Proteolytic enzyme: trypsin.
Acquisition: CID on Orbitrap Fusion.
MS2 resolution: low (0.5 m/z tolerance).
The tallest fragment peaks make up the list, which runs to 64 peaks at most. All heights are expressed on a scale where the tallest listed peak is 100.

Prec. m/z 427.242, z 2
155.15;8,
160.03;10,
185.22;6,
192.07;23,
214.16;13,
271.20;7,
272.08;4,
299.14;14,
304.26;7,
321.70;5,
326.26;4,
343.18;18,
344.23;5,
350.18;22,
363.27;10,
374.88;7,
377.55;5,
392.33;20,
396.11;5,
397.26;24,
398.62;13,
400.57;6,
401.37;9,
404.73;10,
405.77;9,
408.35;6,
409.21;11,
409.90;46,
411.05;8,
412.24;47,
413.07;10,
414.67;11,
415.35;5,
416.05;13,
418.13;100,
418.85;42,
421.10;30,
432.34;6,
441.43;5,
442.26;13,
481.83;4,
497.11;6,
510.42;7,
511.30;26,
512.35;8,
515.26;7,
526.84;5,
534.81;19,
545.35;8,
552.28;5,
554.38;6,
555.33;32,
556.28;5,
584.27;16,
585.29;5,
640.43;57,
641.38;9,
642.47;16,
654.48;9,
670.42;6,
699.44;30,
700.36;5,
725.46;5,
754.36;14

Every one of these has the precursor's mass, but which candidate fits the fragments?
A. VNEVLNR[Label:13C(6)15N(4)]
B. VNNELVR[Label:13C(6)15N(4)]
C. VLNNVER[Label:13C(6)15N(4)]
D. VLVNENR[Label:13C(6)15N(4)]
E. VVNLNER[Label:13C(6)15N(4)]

Option A.

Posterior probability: 0.99
Fragment assignments: 185.22 -> y1 | 214.16 -> b2 | 299.14 -> y2 | 326.26 -> b3-NH3 | 343.18 -> b3 | 412.24 -> y3 | 413.07 -> y3 13C | 418.13 -> p-H2O++ | 442.26 -> b4 | 511.30 -> y4 | 512.35 -> y4 13C | 555.33 -> b5 | 556.28 -> b5 13C | 640.43 -> y5 | 641.38 -> y5 13C | 754.36 -> y6